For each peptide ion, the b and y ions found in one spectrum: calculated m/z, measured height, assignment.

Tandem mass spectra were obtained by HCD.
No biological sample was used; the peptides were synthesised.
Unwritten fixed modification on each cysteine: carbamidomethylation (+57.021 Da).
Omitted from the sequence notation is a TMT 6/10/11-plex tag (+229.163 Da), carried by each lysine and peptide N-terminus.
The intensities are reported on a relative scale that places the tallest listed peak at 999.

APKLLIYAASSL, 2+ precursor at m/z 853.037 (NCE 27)
• 219.134 — 40 [y2]
• 301.207 — 150 [b1]
• 306.166 — 30 [y3]
• 377.203 — 20 [y4]
• 448.240 — 30 [y5]
• 547.889 — 300 [b6^2+]
• 611.304 — 60 [y6]
• 629.420 — 350 [b7^2+]
• 664.939 — 629 [b8^2+]
• 700.458 — 999 [b9^2+]
• 702.937 — 20 [y11^2+]
• 724.388 — 20 [y7]
• 743.974 — 959 [b10^2+]
• 755.518 — 10 [b3]
• 787.490 — 430 [b11^2+]
• 868.602 — 20 [b4]
• 981.686 — 50 [b5]
• 1094.770 — 70 [b6]
• 1257.833 — 40 [b7]
• 1328.871 — 20 [b8]
• 1399.908 — 20 [b9]
• 1404.866 — 50 [y11]

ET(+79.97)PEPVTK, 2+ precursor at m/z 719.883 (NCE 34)
• 359.213 — 140 [b1]
• 376.276 — 130 [y1]
• 477.323 — 110 [y2]
• 540.227 — 270 [b2]
• 673.445 — 430 [y4]
• 766.322 — 50 [b4]
• 802.487 — 30 [y5]
• 899.540 — 999 [y6]

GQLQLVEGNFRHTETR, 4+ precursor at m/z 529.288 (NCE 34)
• 175.119 — 50 [y1]
• 276.167 — 230 [y2]
• 287.192 — 30 [b1]
• 415.250 — 799 [b2]
• 416.202 — 10 [y10^3+]
• 449.225 — 50 [y11^3+]
• 473.746 — 20 [y7^2+]
• 486.920 — 10 [y12^3+]
• 506.257 — 20 [y4]
• 528.334 — 490 [b3]
• 530.768 — 30 [y8^2+]
• 559.279 — 460 [y9^2+]
• 623.800 — 989 [y10^2+]
• 643.316 — 60 [y5]
• 656.393 — 559 [b4]
• 673.334 — 999 [y11^2+]
• 729.876 — 819 [y12^2+]
• 769.477 — 180 [b5]
• 793.905 — 70 [y13^2+]

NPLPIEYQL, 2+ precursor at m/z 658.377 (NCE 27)
• 260.160 — 160 [y2]
• 344.213 — 70 [b1]
• 423.224 — 80 [y3]
• 441.266 — 20 [b2]
• 552.266 — 10 [y4]
• 554.350 — 679 [b3]
• 762.403 — 70 [y6]
• 764.487 — 390 [b5]
• 893.529 — 999 [b6]
• 1056.593 — 300 [b7]
• 1184.651 — 20 [b8]

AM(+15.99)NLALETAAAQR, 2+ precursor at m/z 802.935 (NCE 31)
• 175.119 — 999 [y1]
• 301.207 — 833 [b1]
• 374.215 — 166 [y3]
• 448.243 — 166 [b2]
• 516.289 — 166 [y5]
• 562.286 — 166 [b3]
• 617.337 — 833 [y6]
• 675.370 — 333 [b4]
• 746.407 — 666 [b5]
• 859.463 — 666 [y8]
• 930.500 — 833 [y9]
• 988.534 — 333 [b7]
• 1043.584 — 333 [y10]
• 1157.627 — 500 [y11]

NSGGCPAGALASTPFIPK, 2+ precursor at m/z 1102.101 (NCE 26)
• 344.213 — 30 [b1]
• 376.276 — 20 [y1]
• 431.245 — 30 [b2]
• 473.328 — 999 [y2]
• 488.267 — 10 [b3]
• 545.288 — 20 [b4]
• 586.413 — 80 [y3]
• 705.319 — 130 [b5]
• 749.945 — 10 [y13^2+]
• 830.534 — 270 [y5]
• 873.409 — 60 [b7]
• 930.430 — 20 [b8]
• 931.581 — 50 [y6]
• 1001.467 — 60 [b9]
• 1018.613 — 60 [y7]
• 1089.651 — 60 [y8]
• 1114.551 — 70 [b10]
• 1185.588 — 60 [b11]
• 1202.735 — 30 [y9]
• 1272.620 — 40 [b12]
• 1330.793 — 20 [y11]
• 1373.668 — 100 [b13]
• 1498.883 — 30 [y13]
• 1730.873 — 90 [b16]

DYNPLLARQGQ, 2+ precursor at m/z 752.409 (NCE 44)
• 147.076 — 120 [y1]
• 204.098 — 70 [y2]
• 332.156 — 40 [y3]
• 345.197 — 999 [b1]
• 488.258 — 90 [y4]
• 508.260 — 310 [b2]
• 559.295 — 80 [y5]
• 586.835 — 20 [b8^2+]
• 622.303 — 999 [b3]
• 672.379 — 60 [y6]
• 719.356 — 150 [b4]
• 785.463 — 30 [y7]
• 832.440 — 150 [b5]
• 882.516 — 130 [y8]
• 945.524 — 30 [b6]
• 996.559 — 40 [y9]
• 1016.561 — 20 [b7]
• 1159.622 — 110 [y10]

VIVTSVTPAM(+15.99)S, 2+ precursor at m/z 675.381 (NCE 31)
• 253.085 — 460 [y2]
• 324.122 — 100 [y3]
• 329.239 — 180 [b1]
• 421.175 — 999 [y4]
• 442.323 — 140 [b2]
• 522.223 — 120 [y5]
• 541.391 — 190 [b3]
• 642.439 — 180 [b4]
• 729.471 — 250 [b5]
• 828.539 — 320 [b6]
• 929.587 — 829 [b7]
• 1021.523 — 20 [y10]
• 1097.677 — 50 [b9]